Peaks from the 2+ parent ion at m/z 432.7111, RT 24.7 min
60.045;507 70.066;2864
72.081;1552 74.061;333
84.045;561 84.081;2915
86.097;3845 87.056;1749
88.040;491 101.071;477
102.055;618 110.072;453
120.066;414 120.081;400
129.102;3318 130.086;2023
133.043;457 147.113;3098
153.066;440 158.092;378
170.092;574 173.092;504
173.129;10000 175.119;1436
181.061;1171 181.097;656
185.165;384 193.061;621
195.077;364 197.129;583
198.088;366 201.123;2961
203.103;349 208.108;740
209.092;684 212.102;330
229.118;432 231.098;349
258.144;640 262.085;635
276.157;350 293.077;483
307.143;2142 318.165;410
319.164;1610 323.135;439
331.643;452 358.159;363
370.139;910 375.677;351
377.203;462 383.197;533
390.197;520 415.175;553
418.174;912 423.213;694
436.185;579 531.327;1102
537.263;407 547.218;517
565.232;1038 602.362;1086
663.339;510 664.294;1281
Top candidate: SLVEEC(cam)K
Probability: 99%
Mods: carbamidomethylation on C6
Formula: C35H61N9O14S
Calculated monoisotopic mass: 863.4059 Da
Error: +2.1 ppm
Matched intensity: 57%
Cleavages seen: 5 of 6
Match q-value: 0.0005
Protein match: Chondroitin proteoglycan-2 (cpg-2, P41996)
Observed mass: 863.408 Da
Residues the ladder does not order: S1-L2
Peaks accounted for:
147.113  y1
307.143  y2
436.185  y3
565.232  y4
664.294  y5
201.123  b2
129.102  y1-H2O
130.086  y1-NH3
418.174  y3-H2O
547.218  y4-H2O
60.045  a1
173.129  a2
229.118  int VE
358.159  int VEE
72.081  imm V
84.045  imm E-H2O
84.081  imm K-NH3
86.097  imm L/I
102.055  imm E
133.043  imm C(cam)

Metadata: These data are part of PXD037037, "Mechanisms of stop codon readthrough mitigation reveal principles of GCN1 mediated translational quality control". Species in the dataset: Caenorhabditis elegans and Homo sapiens. enzyme=trypsin. Spectra were recorded on Q Exactive HF using HCD fragmentation.